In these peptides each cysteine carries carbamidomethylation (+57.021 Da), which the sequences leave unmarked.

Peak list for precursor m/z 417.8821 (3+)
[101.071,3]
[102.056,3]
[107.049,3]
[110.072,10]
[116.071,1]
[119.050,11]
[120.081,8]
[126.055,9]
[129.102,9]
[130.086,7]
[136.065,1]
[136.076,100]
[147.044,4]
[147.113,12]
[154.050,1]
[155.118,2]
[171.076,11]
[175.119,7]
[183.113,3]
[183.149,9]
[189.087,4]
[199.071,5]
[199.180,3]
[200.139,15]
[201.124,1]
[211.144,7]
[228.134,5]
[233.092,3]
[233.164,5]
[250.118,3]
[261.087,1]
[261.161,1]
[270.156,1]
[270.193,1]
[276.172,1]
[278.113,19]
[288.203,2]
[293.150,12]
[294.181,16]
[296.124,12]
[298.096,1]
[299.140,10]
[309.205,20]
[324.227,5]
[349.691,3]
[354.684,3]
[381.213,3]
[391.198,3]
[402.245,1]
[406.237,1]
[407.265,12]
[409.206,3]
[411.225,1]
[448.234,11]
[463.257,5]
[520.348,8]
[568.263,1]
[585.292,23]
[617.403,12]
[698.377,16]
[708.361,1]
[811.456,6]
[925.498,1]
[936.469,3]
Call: YYNLLHCLR
Conf.: secure, 99%
Next best: nothing close
Modified residues: only the fixed ones | Elemental formula: C57H86N16O14S | Precursor mass error: +1.2 ppm | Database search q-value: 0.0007 | Species: Homo sapiens
Explained peaks: y1 = 175.119, y2 = 288.203, y3 = 448.234, y4 = 585.292, y4 2+ = 293.150, y5 = 698.377, y5 2+ = 349.691, y6 = 811.456, y6 2+ = 406.237, y7 = 925.498, y7 2+ = 463.257, y2-H2O = 270.193, y4-NH3 = 568.263, a2 = 299.140, NL-CO internal = 200.139, NL internal = 228.134, YN-CO internal = 250.118, YN internal = 278.113, HC internal = 298.096, YNL internal = 391.198, Imm-H = 110.072, Imm-Y = 136.076

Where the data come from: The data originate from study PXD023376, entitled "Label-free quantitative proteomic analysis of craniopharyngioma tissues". Material from Homo sapiens was analysed. The sample: material: tumor tissue; clinical group: adamantinomatous craniopharyngioma. Peptides were produced with trypsin as the protease. The instrument was Q Exactive Plus, and the fragmentation method was HCD.